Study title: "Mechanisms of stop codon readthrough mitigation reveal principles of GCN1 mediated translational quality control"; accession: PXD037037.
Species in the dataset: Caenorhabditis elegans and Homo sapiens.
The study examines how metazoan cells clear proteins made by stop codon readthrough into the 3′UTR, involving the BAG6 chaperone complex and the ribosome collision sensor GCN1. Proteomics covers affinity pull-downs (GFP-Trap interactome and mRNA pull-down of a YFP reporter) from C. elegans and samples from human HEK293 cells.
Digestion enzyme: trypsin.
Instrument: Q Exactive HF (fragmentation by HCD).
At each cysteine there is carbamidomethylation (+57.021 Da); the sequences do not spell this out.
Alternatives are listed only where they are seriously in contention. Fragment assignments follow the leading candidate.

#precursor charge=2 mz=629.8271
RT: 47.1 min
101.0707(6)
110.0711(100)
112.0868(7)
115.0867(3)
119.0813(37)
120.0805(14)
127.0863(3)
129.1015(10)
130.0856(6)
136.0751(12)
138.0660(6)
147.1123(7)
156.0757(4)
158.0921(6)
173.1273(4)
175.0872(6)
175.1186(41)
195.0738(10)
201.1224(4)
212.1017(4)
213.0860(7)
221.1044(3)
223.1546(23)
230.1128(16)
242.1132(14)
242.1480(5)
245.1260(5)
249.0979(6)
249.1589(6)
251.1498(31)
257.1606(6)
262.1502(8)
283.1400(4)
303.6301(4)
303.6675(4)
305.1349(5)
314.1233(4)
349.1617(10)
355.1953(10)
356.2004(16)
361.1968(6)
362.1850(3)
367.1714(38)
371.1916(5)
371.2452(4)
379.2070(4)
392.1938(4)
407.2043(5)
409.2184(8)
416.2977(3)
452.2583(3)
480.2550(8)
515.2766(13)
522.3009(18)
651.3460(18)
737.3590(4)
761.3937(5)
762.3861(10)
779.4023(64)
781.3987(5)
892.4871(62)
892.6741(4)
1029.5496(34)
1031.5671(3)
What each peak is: {"immonium Q": 101.07, "immonium H": 110.07, "immonium R-NH3": 112.09, "immonium F": 120.08, "y1-NH3": 158.09, "y1": 175.12, "b2-H2O": 212.10, "b2-NH3": 213.09, "internal-HL-CO": 223.15, "b2": 230.11, "internal-LQ": 242.15, "y2-NH3": 245.13, "internal-HL": 251.15, "y2": 262.15, "b3-H2O": 349.16, "b3": 367.17, "internal-LQE": 371.19, "internal-QHL": 379.21, "y3-NH3": 392.19, "y3": 409.22, "a4": 452.26, "b4": 480.26, "y8^2+": 515.28, "y4": 522.30, "y5": 651.35, "b6": 737.36, "y6-H2O": 761.39, "y6": 779.40, "y7": 892.49, "y8": 1029.55}
Possible identities:
* TQHLQELFSR, 99%
Modifications: none
Elemental formula: C55H87N17O17
Precursor mass error: -5.5 ppm
Backbone bonds with an ion: 8 of 9
Residues whose order the peaks leave open: T1-Q2